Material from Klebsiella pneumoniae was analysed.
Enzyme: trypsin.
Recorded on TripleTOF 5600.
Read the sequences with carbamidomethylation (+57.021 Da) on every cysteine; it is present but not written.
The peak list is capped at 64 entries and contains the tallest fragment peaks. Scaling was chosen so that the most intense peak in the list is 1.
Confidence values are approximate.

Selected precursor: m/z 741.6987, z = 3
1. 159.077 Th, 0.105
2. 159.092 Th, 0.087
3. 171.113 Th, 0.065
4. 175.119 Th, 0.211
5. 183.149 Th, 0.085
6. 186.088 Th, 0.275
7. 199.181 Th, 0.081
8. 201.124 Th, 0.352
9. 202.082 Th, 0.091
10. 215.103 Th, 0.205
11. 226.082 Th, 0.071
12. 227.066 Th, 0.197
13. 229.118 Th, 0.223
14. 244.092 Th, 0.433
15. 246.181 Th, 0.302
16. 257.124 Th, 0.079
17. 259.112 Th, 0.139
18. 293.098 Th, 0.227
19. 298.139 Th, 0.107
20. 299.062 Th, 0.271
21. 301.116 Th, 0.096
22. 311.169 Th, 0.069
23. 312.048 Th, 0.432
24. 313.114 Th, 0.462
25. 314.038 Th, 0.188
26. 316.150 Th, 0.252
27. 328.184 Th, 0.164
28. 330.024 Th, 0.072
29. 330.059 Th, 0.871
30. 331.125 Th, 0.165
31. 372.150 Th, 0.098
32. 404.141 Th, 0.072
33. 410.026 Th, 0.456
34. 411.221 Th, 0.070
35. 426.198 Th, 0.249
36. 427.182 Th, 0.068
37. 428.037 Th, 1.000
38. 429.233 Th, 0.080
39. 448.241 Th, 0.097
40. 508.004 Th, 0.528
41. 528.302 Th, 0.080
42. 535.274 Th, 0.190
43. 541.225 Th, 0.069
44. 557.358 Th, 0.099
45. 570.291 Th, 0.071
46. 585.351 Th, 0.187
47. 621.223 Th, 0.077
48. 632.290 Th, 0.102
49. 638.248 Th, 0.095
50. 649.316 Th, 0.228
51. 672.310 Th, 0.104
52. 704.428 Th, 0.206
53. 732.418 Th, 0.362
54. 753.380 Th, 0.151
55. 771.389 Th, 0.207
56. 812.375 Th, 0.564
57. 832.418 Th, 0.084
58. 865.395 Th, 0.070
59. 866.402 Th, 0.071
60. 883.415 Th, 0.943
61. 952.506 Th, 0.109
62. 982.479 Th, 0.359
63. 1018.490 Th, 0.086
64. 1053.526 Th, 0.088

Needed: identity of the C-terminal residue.
It is lysine (K).

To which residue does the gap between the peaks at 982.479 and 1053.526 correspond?
The observed gap, 71.047, agrees with the residue mass of alanine (A), 71.037.

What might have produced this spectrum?
DQSIDLVVDANAVAYNSSDVK (99%)

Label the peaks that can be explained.
246.18 [y2 +VK] | 448.24 [y4 +SD] | 535.27 [y5 +S] | 649.32 [y6 +N] | 812.38 [y7 +Y] | 883.42 [y8 +A] | 982.48 [y9 +V] | 1053.53 [y10 +A] | 244.09 [b2 +DQ] | 331.13 [b3 +S] | 672.31 [b6 +IDL] | 771.39 [b7 +V] | 632.29 [y6-17] | 865.40 [y8-18] | 226.08 [b2-18] | 227.07 [b2-17] | 313.11 [b3-18] | 426.20 [b4-18] | 427.18 [b4-17] | 541.23 [b5-18] | 753.38 [b7-18] | 257.12 [internal ANA] | 298.14 [internal SID-18] | 301.12 [internal DAN] | 316.15 [internal SID] | 328.18 [internal DLV] | 372.15 [internal DANA] | 404.14 [internal NSSD] | 429.23 [internal SIDL] | 866.40 [y8-18+i]

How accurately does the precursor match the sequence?
The calculated m/z equals 741.6974; accordingly, the error equals +1.8 ppm.